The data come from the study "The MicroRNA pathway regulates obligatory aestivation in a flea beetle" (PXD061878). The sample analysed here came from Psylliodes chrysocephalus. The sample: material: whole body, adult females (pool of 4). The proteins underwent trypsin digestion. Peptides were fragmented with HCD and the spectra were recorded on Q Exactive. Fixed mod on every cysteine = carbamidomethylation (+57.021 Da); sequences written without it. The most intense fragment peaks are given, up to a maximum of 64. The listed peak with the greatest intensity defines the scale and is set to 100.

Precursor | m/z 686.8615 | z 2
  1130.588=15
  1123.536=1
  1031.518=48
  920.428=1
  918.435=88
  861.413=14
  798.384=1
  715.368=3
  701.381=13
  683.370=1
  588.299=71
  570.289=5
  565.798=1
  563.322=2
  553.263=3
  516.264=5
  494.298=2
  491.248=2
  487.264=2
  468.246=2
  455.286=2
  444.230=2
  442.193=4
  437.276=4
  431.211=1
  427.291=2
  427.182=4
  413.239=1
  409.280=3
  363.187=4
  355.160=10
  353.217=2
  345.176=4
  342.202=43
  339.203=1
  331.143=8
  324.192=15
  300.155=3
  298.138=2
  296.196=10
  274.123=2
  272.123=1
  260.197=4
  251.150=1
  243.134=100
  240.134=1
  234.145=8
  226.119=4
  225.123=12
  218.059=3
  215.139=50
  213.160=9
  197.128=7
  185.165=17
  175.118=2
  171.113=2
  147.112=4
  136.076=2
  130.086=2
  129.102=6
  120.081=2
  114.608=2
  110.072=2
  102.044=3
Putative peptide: ELVIGCLPQESK [99%]
PTMs: only the fixed ones
Formula: C59H101N15O20S
Monoisotopic mass: 1371.7068 Da
Cleavages seen: 10 of 11
Protein: Uncharacterized protein (PSYICH_LOCUS2493, A0A9P0CHA6)
Residues: 106-117
Species: Psylliodes chrysocephalus
Residues the ladder does not order: E1-L2
Interpreted peaks:
  1130.588=15 "y_10"
  1123.536=1 "n/a"
  1031.518=48 "y_9"
  920.428=1 "n/a"
  918.435=88 "y_8"
  861.413=14 "y_7"
  798.384=1 "n/a"
  715.368=3 "n/a"
  701.381=13 "y_6"
  683.370=1 "y_6-H2O"
  588.299=71 "y_5"
  570.289=5 "y_5-H2O"
  565.798=1 "y_10++"
  563.322=2 "n/a"
  553.263=3 "n/a"
  516.264=5 "y_9++"
  494.298=2 "b_5-H2O"
  491.248=2 "y_4"
  487.264=2 "n/a"
  468.246=2 "internal LPQE"
  455.286=2 "b_4"
  444.230=2 "internal IGCL"
  442.193=4 "internal PQES"
  437.276=4 "b_4-H2O"
  431.211=1 "y_7++"
  427.291=2 "a_4"
  427.182=4 "n/a"
  413.239=1 "n/a"
  409.280=3 "n/a"
  363.187=4 "y_3"
  355.160=10 "internal PQE"
  353.217=2 "n/a"
  345.176=4 "y_3-H2O"
  342.202=43 "b_3"
  339.203=1 "internal LPQ"
  331.143=8 "internal IGC"
  324.192=15 "b_3-H2O"
  300.155=3 "n/a"
  298.138=2 "n/a"
  296.196=10 "n/a"
  274.123=2 "internal CL"
  272.123=1 "n/a"
  260.197=4 "n/a"
  251.150=1 "n/a"
  243.134=100 "b_2"
  240.134=1 "n/a"
  234.145=8 "y_2"
  226.119=4 "internal PQ"
  225.123=12 "b_2-H2O"
  218.059=3 "internal GC"
  215.139=50 "a_2"
  213.160=9 "internal LV"
  197.128=7 "n/a"
  185.165=17 "internal LV-CO"
  175.118=2 "n/a"
  171.113=2 "internal IG"
  147.112=4 "y_1"
  136.076=2 "n/a"
  130.086=2 "y_1-NH3"
  129.102=6 "y_1-H2O"
  120.081=2 "n/a"
  114.608=2 "n/a"
  110.072=2 "n/a"
  102.044=3 "n/a"